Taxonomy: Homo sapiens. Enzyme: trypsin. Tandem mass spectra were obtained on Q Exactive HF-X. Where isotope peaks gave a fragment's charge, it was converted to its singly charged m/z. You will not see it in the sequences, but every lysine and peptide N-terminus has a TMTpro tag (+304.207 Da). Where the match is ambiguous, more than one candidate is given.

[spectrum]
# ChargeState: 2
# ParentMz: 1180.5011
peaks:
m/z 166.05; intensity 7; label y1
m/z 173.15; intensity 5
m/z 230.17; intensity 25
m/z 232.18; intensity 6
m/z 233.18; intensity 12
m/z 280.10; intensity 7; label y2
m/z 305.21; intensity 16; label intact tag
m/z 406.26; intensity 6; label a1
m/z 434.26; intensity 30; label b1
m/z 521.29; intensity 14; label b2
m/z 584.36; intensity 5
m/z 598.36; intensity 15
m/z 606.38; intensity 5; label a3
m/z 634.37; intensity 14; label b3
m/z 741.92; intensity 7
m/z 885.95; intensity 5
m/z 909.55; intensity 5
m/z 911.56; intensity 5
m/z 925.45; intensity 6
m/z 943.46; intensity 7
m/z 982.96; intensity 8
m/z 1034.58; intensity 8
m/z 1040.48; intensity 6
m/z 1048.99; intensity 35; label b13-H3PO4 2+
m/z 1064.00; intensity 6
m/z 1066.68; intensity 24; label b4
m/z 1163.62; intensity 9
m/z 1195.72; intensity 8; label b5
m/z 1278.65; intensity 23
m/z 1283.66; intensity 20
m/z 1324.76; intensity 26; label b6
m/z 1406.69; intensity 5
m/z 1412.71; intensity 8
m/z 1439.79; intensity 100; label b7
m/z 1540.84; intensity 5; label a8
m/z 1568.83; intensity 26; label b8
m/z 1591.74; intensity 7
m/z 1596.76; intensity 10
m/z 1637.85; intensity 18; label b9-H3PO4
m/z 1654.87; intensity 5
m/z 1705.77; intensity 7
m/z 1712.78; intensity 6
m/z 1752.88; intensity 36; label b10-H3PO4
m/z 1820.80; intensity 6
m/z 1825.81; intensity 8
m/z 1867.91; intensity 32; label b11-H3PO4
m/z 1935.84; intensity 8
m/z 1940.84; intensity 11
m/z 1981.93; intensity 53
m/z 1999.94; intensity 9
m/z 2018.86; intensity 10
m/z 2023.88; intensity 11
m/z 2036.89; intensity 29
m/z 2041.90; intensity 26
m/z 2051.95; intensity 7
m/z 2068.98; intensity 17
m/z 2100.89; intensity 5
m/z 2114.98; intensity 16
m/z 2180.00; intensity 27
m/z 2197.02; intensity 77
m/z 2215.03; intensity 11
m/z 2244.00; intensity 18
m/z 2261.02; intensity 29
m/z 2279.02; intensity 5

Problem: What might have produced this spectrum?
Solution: ESLKEEDES(ph)DDDNM(ox) (confident)

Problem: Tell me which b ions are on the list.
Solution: b1, b2, b3, b4, b5, b6, b7 and b8.